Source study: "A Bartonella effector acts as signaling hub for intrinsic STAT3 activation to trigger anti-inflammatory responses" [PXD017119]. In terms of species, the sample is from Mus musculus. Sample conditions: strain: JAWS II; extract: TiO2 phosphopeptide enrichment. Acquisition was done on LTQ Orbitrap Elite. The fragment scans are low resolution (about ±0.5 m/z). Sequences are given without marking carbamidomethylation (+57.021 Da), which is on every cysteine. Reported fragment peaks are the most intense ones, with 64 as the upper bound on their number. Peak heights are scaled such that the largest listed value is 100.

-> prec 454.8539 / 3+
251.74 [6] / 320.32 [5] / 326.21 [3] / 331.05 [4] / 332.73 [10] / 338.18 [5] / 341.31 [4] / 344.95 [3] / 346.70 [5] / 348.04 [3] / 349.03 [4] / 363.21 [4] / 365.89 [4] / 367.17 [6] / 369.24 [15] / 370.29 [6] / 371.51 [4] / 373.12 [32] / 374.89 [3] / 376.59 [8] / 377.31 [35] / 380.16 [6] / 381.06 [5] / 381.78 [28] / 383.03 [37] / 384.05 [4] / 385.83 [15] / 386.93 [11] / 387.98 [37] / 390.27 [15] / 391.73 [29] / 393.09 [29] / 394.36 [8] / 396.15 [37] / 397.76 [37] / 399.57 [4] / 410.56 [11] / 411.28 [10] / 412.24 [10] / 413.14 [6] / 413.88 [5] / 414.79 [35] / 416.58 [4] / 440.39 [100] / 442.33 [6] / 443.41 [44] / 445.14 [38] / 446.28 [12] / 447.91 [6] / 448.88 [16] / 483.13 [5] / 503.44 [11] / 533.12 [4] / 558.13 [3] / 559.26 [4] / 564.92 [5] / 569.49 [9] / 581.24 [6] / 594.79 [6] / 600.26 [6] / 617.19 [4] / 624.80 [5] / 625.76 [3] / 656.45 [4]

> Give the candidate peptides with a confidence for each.
NPEAALS[+79.9663]PT[+79.9663]FR - 0.90

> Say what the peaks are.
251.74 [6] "none" / 320.32 [5] "none" / 326.21 [3] "none" / 331.05 [4] "none" / 332.73 [10] "none" / 338.18 [5] "none" / 341.31 [4] "none" / 344.95 [3] "none" / 346.70 [5] "none" / 348.04 [3] "none" / 349.03 [4] "none" / 363.21 [4] "none" / 365.89 [4] "none" / 367.17 [6] "none" / 369.24 [15] "none" / 370.29 [6] "none" / 371.51 [4] "none" / 373.12 [32] "b7-H2O 2+" / 374.89 [3] "none" / 376.59 [8] "none" / 377.31 [35] "none" / 380.16 [6] "none" / 381.06 [5] "none" / 381.78 [28] "b8-H3PO4 2+" / 383.03 [37] "none" / 384.05 [4] "none" / 385.83 [15] "none" / 386.93 [11] "none" / 387.98 [37] "none" / 390.27 [15] "none" / 391.73 [29] "y6-H3PO4 2+" / 393.09 [29] "none" / 394.36 [8] "none" / 396.15 [37] "none" / 397.76 [37] "none" / 399.57 [4] "none" / 410.56 [11] "none" / 411.28 [10] "none" / 412.24 [10] "none" / 413.14 [6] "none" / 413.88 [5] "none" / 414.79 [35] "none" / 416.58 [4] "none" / 440.39 [100] "none" / 442.33 [6] "none" / 443.41 [44] "none" / 445.14 [38] "none" / 446.28 [12] "none" / 447.91 [6] "none" / 448.88 [16] "p-H2O 3+" / 483.13 [5] "b5" / 503.44 [11] "none" / 533.12 [4] "none" / 558.13 [3] "none" / 559.26 [4] "none" / 564.92 [5] "none" / 569.49 [9] "none" / 581.24 [6] "none" / 594.79 [6] "none" / 600.26 [6] "y4" / 617.19 [4] "none" / 624.80 [5] "none" / 625.76 [3] "none" / 656.45 [4] "none"